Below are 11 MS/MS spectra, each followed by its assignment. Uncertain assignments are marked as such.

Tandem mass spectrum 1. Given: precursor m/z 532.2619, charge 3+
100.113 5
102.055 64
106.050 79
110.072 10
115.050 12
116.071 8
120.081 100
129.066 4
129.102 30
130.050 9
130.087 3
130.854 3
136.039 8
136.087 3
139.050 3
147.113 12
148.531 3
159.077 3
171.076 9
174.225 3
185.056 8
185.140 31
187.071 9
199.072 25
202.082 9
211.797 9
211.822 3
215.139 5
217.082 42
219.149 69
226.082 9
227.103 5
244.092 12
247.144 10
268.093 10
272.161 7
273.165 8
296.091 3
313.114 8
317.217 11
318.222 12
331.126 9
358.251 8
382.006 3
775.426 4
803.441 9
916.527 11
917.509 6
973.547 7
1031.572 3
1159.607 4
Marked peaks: 106.050 y1 +S, 247.144 b2 +FV, 803.441 b6, 916.527 b7 +I, 973.547 b8 +G, 1159.607 b10 +GE, 217.082 y2-H2O, 331.126 y3-H2O, 219.149 a2, 115.050 internal GG, 159.077 internal GE-CO, 187.071 internal GE, 202.082 internal SN, 226.082 internal NE-H2O, 244.092 internal NE, 102.055 Imm-E, 120.081 Imm-F
Leading candidate: FVKRE(+14.02)EIGGESNES (15%); alternatively FVKREE(+14.02)IGGESNES (15%); alternatively FVKR(+14.02)EEIGGESNES (10%)

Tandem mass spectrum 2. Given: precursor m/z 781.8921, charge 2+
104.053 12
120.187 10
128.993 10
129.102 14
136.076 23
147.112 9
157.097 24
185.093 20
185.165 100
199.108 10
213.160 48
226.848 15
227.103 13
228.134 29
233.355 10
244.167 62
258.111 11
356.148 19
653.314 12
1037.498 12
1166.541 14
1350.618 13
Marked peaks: 147.112 y1 +K, 244.167 y2 +P, 1037.498 y8, 1166.541 y9 +E, 1350.618 y11 +SP, 213.160 b2 +VI, 129.102 y1-H2O, 185.165 a2, 157.097 internal SP-CO, 185.093 internal SP, 199.108 internal PE-CO, 227.103 internal PE, 104.053 Imm-M, 136.076 Imm-Y
Leading candidate: VISPEE(+14.02)YMNELPK (20%); alternatively VISPEEYMNE(+14.02)LPK (20%)

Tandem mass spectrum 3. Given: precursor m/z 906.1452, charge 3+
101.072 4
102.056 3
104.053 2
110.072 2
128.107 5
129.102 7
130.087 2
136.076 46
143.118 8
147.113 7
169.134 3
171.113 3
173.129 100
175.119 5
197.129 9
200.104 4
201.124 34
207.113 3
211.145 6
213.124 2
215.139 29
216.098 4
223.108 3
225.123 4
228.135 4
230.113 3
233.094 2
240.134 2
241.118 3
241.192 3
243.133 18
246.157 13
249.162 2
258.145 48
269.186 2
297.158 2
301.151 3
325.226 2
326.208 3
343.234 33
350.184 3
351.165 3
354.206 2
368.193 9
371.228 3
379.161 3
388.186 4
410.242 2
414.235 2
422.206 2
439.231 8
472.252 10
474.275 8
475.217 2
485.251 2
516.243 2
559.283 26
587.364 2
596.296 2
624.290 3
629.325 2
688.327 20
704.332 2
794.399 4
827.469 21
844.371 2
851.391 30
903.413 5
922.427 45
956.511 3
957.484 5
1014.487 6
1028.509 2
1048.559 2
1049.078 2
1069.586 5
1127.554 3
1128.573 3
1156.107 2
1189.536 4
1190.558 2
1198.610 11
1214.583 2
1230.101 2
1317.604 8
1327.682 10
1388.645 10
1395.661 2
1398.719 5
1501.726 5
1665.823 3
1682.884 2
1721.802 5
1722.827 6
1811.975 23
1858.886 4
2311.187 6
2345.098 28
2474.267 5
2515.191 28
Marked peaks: 147.113 y1 +K, 343.234 y3 +PV, 474.275 y4 +M, 587.364 y5 +I, 827.469 y7 +PE(+14.02), 414.235 y7 2+, 956.511 y8 +E, 1069.586 y9 +I, 1327.682 y11 +EE, 1682.884 y14 +LNK, 1048.559 y18 2+, 2311.187 y20 +SQ, 1156.107 y20 2+, 2474.267 y21 +Y, 243.133 b2 +EL, 129.102 y1-H2O, 130.087 y1-NH3, 325.226 y3-H2O, 326.208 y3-NH3, 225.123 b2-H2O, 388.186 b3-H2O, 475.217 b4-H2O, 704.332 b6-H2O, 903.413 b8-H2O, 1501.726 b13-NH3, 102.056 a1, 215.139 a2, 301.151 internal TQA, 379.161 internal YSQ, 101.072 Imm-Q, 104.053 Imm-M, 136.076 Imm-Y
Leading candidate: ELYSQTQAILNKEEIEPE(+14.02)IMPVK (85%)

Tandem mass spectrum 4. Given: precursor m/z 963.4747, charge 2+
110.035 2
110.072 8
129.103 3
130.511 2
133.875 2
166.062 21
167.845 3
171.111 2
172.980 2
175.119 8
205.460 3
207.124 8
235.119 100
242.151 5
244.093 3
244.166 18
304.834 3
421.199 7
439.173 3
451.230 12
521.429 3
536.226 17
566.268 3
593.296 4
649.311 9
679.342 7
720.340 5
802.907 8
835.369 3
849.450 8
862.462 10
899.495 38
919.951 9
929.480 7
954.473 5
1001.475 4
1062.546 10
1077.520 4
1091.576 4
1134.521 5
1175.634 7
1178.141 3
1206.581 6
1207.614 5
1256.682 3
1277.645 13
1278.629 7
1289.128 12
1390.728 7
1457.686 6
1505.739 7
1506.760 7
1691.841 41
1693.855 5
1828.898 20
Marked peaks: 175.119 y1 +R, 451.230 y3 +FE, 566.268 y4 +D, 679.342 y5 +L, 849.450 y7 +GI, 1091.576 y9 +EL, 1277.645 y11 +AD, 1390.728 y12 +I, 1505.739 y13 +D, 1691.841 y14 +W, 1828.898 y15 +H, 235.119 b2 +PH, 421.199 b3 +W, 536.226 b4 +D, 649.311 b5 +I, 720.340 b6 +A, 835.369 b7 +D, 1077.520 b9 +EL, 1134.521 b10 +G, 1457.686 b13-H2O, 207.124 a2, 954.473 precursor-H2O 2+, 171.111 internal LG, 439.173 internal HWD, 110.072 Imm-H
Leading candidate: PHWDIADELGILDFER (99%)

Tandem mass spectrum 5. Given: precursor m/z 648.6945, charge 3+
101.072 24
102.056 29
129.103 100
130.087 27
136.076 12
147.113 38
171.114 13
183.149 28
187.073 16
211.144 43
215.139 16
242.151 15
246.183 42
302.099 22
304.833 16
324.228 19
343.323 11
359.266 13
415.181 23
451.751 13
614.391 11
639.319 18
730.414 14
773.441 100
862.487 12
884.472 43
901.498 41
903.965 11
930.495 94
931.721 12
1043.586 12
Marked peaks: 147.113 y1 +K, 246.183 y2 +V, 359.266 y3 +I, 773.441 y7, 901.498 y8 +Q, 730.414 b6, 930.495 b8 +AE, 1043.586 b9 +I, 129.103 y1-H2O, 130.087 y1-NH3, 884.472 y8-NH3, 183.149 internal PL-CO, 187.073 internal N(+0.98)A, 211.144 internal PL, 242.151 internal IQ, 302.099 internal GDE, 324.228 internal PLL, 415.181 internal GDEL, 101.072 Imm-Q, 102.056 Imm-E, 136.076 Imm-Y
Leading candidate: KYPLLN(+0.98)AEIQGDELIVK (85%)

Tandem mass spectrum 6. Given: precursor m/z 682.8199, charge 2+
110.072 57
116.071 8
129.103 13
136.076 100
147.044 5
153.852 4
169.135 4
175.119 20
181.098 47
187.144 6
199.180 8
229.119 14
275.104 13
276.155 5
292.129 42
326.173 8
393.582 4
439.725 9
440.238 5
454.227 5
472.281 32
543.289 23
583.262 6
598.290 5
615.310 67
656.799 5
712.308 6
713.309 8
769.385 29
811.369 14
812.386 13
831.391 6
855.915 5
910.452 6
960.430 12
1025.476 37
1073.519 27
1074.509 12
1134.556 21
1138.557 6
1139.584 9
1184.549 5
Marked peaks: 175.119 y1 +R, 615.310 y5, 831.391 y7 +TD, 960.430 y8 +E, 1073.519 y9 +L, 292.129 b2 +YQ, 598.290 y5-NH3, 713.309 y6-NH3, 1184.549 y10-NH3, 275.104 b2-NH3, 136.076 Imm-Y
Leading candidate: YQLETDPE(+14.02)EAR (45%); alternatively YQLETDPEE(+14.02)AR (45%)

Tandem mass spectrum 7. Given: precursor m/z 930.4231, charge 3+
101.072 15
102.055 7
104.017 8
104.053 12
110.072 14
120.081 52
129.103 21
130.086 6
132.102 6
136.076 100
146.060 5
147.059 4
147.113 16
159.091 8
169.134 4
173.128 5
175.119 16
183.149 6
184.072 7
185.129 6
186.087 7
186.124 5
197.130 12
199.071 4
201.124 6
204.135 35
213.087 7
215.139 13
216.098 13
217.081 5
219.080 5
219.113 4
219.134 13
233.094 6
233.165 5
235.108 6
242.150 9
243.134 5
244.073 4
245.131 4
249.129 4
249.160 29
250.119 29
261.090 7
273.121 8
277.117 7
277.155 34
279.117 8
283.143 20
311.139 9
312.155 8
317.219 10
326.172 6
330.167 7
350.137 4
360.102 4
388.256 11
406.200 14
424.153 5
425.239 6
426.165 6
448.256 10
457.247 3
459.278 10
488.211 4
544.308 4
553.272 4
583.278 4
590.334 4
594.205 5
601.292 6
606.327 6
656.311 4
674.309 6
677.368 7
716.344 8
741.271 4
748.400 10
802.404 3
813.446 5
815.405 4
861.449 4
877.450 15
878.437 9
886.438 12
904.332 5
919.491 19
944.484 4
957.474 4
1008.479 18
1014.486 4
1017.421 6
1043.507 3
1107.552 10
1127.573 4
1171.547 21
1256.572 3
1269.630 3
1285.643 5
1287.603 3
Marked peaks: 147.113 y1 +K, 204.135 y2 +G, 317.219 y3 +L, 388.256 y4 +A, 606.327 y6 +AM(+15.99), 677.368 y7 +A, 748.400 y8 +A, 877.450 y9 +E, 1008.479 y10 +M, 1171.547 y11 +Y, 311.139 b2 +YF, 426.165 b3 +D, 741.271 b6 +EDA, 904.332 b7 +Y, 1017.421 b8 +L, 129.103 y1-H2O, 130.086 y1-NH3, 186.124 y2-H2O, 813.446 y9-CH4SO, 944.484 y10-CH4SO, 1107.552 y11-CH4SO, 283.143 a2, 242.150 internal ALG, 273.121 internal QSG, 350.137 internal DAY, 360.102 internal DED, 424.153 internal YME, 101.072 Imm-Q, 102.055 Imm-E, 104.053 Imm-M, 120.081 Imm-F, 136.076 Imm-Y
Leading candidate: YFDEDAYLSQSGQLYMEAAAM(+15.99)ALGK isolated at M+1 (98%)

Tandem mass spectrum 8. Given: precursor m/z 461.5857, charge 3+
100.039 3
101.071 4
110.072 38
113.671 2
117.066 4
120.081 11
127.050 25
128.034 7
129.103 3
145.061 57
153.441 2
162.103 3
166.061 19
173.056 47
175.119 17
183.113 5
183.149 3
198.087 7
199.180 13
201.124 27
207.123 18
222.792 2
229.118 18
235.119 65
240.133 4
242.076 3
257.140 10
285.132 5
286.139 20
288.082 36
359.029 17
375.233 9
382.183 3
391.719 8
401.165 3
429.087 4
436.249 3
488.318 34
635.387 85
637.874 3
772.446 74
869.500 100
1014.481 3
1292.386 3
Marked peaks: 175.119 y1 +R, 375.233 y3 +TV, 488.318 y4 +I, 635.387 y5 +F, 772.446 y6 +H, 869.500 y7 +P, 173.056 b2 +N(+0.98)G, 288.082 b3 +D, 401.165 b4 +L, 145.061 a2, 183.113 internal TV-H2O, 201.124 internal TV, 207.123 internal PH-CO, 229.118 internal DL, 235.119 internal PH, 257.140 internal HF-CO, 285.132 internal HF, 286.139 internal GDL, 110.072 Imm-H, 120.081 Imm-F
Leading candidate: N(+0.98)GDLLPHFITVR (95%)

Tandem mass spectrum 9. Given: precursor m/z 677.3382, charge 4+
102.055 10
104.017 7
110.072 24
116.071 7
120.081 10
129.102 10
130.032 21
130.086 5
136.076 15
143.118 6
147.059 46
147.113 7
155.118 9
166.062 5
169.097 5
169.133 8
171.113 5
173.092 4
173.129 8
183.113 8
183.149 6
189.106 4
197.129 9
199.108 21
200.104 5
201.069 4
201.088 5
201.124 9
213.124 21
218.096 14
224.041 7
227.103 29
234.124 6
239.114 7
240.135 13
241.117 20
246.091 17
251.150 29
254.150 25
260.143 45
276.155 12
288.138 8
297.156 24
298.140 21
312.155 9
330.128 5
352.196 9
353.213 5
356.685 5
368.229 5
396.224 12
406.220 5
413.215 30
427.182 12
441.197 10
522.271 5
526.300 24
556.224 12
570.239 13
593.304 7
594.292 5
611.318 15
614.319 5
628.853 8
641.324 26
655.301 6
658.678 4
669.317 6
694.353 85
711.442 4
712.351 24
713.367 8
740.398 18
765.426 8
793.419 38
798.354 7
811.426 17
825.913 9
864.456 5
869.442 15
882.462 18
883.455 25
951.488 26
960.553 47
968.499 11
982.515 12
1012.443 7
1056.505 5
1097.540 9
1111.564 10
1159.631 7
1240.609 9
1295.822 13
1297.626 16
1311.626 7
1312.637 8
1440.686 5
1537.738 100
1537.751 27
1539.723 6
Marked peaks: 147.113 y1 +K, 276.155 y2 +E, 413.215 y3 +H, 526.300 y4 +I, 641.324 y5 +D, 740.398 y6 +V, 883.455 y7 +E[+14.0157], 982.515 y8 +V, 1111.564 y9 +E, 1240.609 y10 +E, 1311.626 y11 +A, 1440.686 y12 +E, 1537.738 y13 +P, 825.913 y14 2+ +L, 251.150 b2 +IH, 352.196 b3 +T, 611.318 b6 +STA, 712.351 b7 +T, 356.685 b7 2+, 811.426 b8 +V, 406.220 b8 2+, 882.462 b9 +A, 1056.505 b10 +C[+71.0371], 129.102 y1-H2O, 130.086 y1-NH3, 522.271 b5-H2O, 593.304 b6-H2O, 297.156 b6-H2O 2+, 694.353 b7-H2O, 793.419 b8-H2O, 864.456 b9-H2O, 143.118 internal VA-CO, 171.113 internal VA, 173.092 internal TA, 173.129 internal TV-CO, 183.113 internal TV-H2O, 199.108 internal PE-CO, 201.088 internal EA, 201.124 internal TV, 218.096 internal AC[+71.0371]-CO, 227.103 internal PE, 239.114 internal HT, 246.091 internal AC[+71.0371], 260.143 internal C[+71.0371]L-CO, 288.138 internal C[+71.0371]L, 298.140 internal PEA, 330.128 internal EAE, 427.182 internal PEAE, 556.224 internal PEAEE, 102.055 Imm-E, 110.072 Imm-H, 1312.637 y11 iso1
Leading candidate: IHTSTATVAC[+71.0371]LPEAEEVE[+14.0157]VDIHEK (20%); alternatively IHTSTATVAC[+71.0371]LPEAEE[+14.0157]VEVDIHEK (10%); alternatively IHTSTATVAC[+71.0371]LPEAE[+14.0157]EVEVDIHEK (5%)

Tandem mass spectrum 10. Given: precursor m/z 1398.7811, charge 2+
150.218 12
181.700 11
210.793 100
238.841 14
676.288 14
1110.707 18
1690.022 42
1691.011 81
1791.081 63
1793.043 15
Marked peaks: 1110.707 y10, 1690.022 y15, 1791.081 y16 +T, 676.288 b6, 1691.011 y15 iso1
Leading candidate: MSIQDTNTITPQQLINIRPVIASIK isolated at M+2 (60%)

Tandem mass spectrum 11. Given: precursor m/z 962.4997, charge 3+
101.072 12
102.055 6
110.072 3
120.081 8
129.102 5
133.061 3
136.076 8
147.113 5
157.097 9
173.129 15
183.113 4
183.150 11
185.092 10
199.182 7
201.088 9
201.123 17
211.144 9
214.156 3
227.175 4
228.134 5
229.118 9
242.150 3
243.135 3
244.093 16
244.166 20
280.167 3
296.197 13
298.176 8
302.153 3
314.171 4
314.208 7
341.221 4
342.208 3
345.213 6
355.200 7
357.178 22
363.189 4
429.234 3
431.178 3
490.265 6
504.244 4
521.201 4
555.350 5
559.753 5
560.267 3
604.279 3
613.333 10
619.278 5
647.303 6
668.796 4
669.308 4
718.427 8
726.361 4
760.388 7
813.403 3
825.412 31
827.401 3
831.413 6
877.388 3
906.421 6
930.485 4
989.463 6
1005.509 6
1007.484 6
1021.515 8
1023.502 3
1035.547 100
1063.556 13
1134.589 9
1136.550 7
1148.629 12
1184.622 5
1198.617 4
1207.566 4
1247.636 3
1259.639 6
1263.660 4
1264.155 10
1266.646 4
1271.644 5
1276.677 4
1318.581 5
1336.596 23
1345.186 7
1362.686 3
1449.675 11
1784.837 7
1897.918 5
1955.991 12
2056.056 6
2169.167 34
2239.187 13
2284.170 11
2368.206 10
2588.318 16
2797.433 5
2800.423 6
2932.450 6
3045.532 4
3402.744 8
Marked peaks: 147.113 y1 +K, 244.166 y2 +P, 345.213 y3 +T, 555.350 y5 +PI, 1005.509 y9, 1271.644 y11 +HE, 1955.991 y17, 1063.556 y19 2+ +AV, 2239.187 y20 +L, 2368.206 y21 +E, 1184.622 y21 2+, 2588.318 y23 +GY, 185.092 b2 +SP, 298.176 b3 +L, 355.200 b4 +G, 647.303 b6 +YE, 760.388 b7 +L, 831.413 b8 +A, 930.485 b9 +V, 1259.639 b12 +TDI, 129.102 y1-H2O, 280.167 b3-H2O, 813.403 b8-H2O, 157.097 a2, 314.171 internal ELA, 429.234 internal VTDI, 102.055 Imm-E, 110.072 Imm-H, 136.076 Imm-Y
Leading candidate: SPLGYELAVTDIE(+14.02)VIHEATDYPITPK (65%); alternatively SPLGYELAVTD(+14.02)IEVIHEATDYPITPK (20%)

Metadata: The sample material stems from Bacillus subtilis subsp. subtilis str. 168. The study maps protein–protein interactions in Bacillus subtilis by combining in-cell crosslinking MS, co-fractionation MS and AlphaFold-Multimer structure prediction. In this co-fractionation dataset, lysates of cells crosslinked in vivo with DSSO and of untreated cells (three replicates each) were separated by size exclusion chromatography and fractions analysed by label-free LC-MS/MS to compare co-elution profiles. Peptides were produced with trypsin as the protease. The instrument in this experiment was Q Exactive.